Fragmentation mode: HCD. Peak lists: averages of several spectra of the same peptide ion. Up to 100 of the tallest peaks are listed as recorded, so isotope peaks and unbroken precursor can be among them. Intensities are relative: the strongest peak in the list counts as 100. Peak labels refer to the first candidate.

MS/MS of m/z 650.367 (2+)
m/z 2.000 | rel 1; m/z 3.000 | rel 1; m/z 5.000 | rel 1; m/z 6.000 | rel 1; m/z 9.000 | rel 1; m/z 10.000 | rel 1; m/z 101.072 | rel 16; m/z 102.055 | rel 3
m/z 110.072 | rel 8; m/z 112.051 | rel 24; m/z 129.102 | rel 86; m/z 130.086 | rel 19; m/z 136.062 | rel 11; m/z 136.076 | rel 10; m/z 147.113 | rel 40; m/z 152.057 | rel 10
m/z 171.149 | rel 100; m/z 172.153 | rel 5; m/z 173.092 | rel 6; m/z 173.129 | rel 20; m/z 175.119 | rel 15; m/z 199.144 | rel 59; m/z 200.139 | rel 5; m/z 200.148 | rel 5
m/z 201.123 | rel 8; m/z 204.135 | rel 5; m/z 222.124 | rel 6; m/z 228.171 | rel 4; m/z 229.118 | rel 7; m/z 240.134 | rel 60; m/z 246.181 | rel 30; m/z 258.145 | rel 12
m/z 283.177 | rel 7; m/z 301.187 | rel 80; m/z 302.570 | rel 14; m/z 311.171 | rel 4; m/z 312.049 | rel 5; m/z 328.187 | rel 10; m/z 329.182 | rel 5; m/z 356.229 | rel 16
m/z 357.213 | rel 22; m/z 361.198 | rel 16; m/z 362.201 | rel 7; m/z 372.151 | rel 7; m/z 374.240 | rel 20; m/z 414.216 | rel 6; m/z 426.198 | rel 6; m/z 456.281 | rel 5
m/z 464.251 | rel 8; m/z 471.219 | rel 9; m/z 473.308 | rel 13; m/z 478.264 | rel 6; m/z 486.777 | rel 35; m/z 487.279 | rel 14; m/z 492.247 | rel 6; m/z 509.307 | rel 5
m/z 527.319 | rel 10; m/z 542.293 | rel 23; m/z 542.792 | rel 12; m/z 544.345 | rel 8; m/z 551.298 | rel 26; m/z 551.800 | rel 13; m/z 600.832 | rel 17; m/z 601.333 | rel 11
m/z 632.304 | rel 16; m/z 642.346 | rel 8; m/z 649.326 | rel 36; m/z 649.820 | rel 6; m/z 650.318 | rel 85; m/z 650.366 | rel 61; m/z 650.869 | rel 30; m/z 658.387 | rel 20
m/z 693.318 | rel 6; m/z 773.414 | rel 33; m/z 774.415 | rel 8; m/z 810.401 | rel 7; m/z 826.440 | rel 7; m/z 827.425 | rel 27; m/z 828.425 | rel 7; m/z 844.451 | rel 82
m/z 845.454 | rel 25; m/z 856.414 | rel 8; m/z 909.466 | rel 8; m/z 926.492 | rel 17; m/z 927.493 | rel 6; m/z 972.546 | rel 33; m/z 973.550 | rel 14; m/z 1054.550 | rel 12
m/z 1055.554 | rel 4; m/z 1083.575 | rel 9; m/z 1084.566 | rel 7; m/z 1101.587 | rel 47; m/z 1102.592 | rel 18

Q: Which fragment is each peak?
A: 147.113 (y1 +K), 246.181 (y2 +V), 374.240 (y3 +Q), 473.308 (y4 +V), 544.345 (y5 +A), 658.387 (y6 +N), 773.414 (y7 +D), 844.451 (y8 +A), 972.546 (y9 +K), 486.777 (y9(2+)), 1101.587 (y10 +E), 551.298 (y10(2+)), 600.832 (y11(2+) +V), 199.144 (b2 +VV), 328.187 (b3 +E), 456.281 (b4 +K), 527.319 (b5 +A), 642.346 (b6 +D), 827.425 (b8 +NA), 414.216 (b8(2+)), 926.492 (b9 +V), 1054.550 (b10 +Q), 129.102 (y1-H2O), 130.086 (y1-NH3), 228.171 (y2-H2O), 356.229 (y3-H2O), 357.213 (y3-NH3), 826.440 (y8-H2O), 478.264 (y9-NH3(2+)), 1083.575 (y10-H2O), 542.293 (y10-H2O(2+)), 509.307 (b5-H2O), 810.401 (b8-NH3), 909.466 (b9-NH3), 171.149 (a2), 650.366 (p(2+)), 200.139 (internal-KA), 201.123 (internal-VE-CO), 229.118 (internal-VE), 240.134 (internal-EK-H2O), 258.145 (internal-EK), 311.171 (internal-EKA-H2O), 329.182 (internal-EKA), 372.151 (internal-ADNA), 101.072 (immonium Q), 102.055 (immonium E), 172.153 (a2 iso1), 200.148 (b2 iso1), 487.279 (y9(2+) iso1), 542.792 (y10-H2O(2+) iso1), 551.800 (y10(2+) iso1), 601.333 (y11(2+) iso1), 650.869 (p(2+) iso1), 774.415 (y7 iso1), 828.425 (b8 iso1), 845.454 (y8 iso1), 927.493 (b9 iso1), 973.550 (y9 iso1), 1055.554 (b10 iso1), 1084.566 (y10-H2O iso1), 1102.592 (y10 iso1)

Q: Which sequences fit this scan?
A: VVEKADNAVQVK
Match probability: 0.99
Also possible: none in contention

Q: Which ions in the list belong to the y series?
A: y1, y2, y3, y4, y5, y6, y7, y8, y9, y10 and y11.